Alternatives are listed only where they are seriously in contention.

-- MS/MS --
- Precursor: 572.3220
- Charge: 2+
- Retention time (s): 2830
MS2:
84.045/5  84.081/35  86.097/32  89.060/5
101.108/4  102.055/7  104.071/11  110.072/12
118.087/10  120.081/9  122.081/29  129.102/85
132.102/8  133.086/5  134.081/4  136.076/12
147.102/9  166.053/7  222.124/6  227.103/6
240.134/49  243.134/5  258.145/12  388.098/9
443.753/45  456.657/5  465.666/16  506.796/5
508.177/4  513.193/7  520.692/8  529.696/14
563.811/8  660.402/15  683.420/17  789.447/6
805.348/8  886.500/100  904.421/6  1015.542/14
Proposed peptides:
1. KEPESTLRAL, confident
Modified residues: none
Formula: C49H86N14O17
Calculated mass: 1142.6295 Da
Precursor mass error: -0.1 ppm
Matched intensity: 53%
Source protein: RNA-binding protein 25 (RBM25, P49756)
Residues: 135-144
Protein's organism: Homo sapiens
Order taken from the database: S5-A9
Fragment ions:
- y1, 132.102
- y6, 660.402
- y7, 789.447
- y8, 886.500
- y8²⁺, 443.753
- y9, 1015.542
- b2, 258.145
- b2-H2O, 240.134
- a1, 101.108
- prec-NH3²⁺, 563.811
- int. EP, 227.103
- immonium E-H2O, 84.045
- immonium K-NH3, 84.081
- immonium L/I, 86.097
- immonium E, 102.055

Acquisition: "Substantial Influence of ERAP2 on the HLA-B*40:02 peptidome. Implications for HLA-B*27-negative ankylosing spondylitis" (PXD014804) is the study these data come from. Sampled organism(s): Homo sapiens. Sample details: strain: HMy2.C1R transfected with HLA-B*40:02; material: B lymphoblastoid cells; extract: HLA class I-bound peptides (W6/32 immunoaffinity, acid elution). The peptides were not produced by a protease digestion step. Fragmentation by HCD; spectra measured on Q Exactive.